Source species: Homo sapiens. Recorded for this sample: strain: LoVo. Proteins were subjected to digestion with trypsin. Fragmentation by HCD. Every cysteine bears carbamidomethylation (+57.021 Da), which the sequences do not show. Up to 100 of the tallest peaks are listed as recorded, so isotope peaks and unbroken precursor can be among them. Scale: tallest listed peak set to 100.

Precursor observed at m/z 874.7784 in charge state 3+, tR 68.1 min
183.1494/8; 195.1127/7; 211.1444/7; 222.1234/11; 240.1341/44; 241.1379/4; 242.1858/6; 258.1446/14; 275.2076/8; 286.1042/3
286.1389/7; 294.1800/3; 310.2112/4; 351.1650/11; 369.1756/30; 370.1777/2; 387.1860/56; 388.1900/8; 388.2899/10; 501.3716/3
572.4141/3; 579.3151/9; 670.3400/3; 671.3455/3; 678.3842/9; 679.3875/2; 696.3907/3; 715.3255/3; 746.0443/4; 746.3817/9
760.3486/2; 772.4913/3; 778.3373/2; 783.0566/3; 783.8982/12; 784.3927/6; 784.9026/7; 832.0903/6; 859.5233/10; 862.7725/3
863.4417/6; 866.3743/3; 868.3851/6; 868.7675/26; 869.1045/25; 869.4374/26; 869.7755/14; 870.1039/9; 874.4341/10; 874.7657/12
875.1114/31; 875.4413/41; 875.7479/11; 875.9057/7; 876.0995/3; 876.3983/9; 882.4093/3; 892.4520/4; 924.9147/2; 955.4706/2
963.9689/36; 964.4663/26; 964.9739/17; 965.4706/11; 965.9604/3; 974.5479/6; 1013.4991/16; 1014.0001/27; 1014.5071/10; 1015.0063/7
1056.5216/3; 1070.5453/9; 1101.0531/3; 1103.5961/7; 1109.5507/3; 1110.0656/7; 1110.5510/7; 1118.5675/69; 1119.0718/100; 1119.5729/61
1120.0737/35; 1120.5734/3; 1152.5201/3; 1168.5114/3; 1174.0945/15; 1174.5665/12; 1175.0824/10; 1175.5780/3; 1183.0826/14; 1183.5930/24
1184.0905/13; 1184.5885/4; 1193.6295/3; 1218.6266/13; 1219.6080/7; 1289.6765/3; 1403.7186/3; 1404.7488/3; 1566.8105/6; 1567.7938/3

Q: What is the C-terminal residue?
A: Residue: lysine (K).

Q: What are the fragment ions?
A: 275.2076: y2 +KK, 388.2899: y3 +L, 501.3716: y4 +L, 572.4141: y5 +A, 772.4913: y7 +AE, 859.5233: y8 +S, 974.5479: y9 +D, 1103.5961: y10 +E, 1218.6266: y11 +D, 1403.7186: y13 +GK, 1566.8105: y14 +Y, 783.8982: y14^2, 963.9689: y18^2, 1013.4991: y19^2 +V, 1118.5675: y21^2 +PI, 746.0443: y21^3, 1183.0826: y22^2 +E, 258.1446: b2 +EK, 387.1860: b3 +E, 696.3907: b6 +PIV, 1056.5216: b10, 882.4093: b16^2, 1174.5665: b22^2, 955.4706: y18-NH3^2, 1109.5507: y21-H2O^2, 1110.0656: y21-NH3^2, 1174.0945: y22-H2O^2, 240.1341: b2-H2O, 369.1756: b3-H2O, 579.3151: b5-H2O, 678.3842: b6-H2O, 868.7675: parent-H2O^3, 183.1494: PI-CO internal, 211.1444: PI internal, 242.1858: LK internal, 310.2112: PIV internal, 241.1379: b2-H2O 13C, 370.1777: b3-H2O 13C, 388.1900: b3 13C, 679.3875: b6-H2O 13C, 746.3817: y21^3 13C, 784.3927: y14^2 13C, 869.1045: parent-H2O^3 13C, 869.4374: parent-H2O^3 13C2, 869.7755: parent-H2O^3 13C3, 964.4663: y18^2 13C, 964.9739: y18^2 13C2, 965.4706: y18^2 13C3, 1014.0001: y19^2 13C, 1014.5071: y19^2 13C2, 1015.0063: y19^2 13C3, 1119.0718: y21^2 13C, 1119.5729: y21^2 13C2, 1120.0737: y21^2 13C3, 1183.5930: y22^2 13C, 1184.0905: y22^2 13C2, 1184.5885: y22^2 13C3

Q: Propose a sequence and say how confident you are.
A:
- EKEPIVGSTDYGKDEDSAEALLKK (prob. 99%)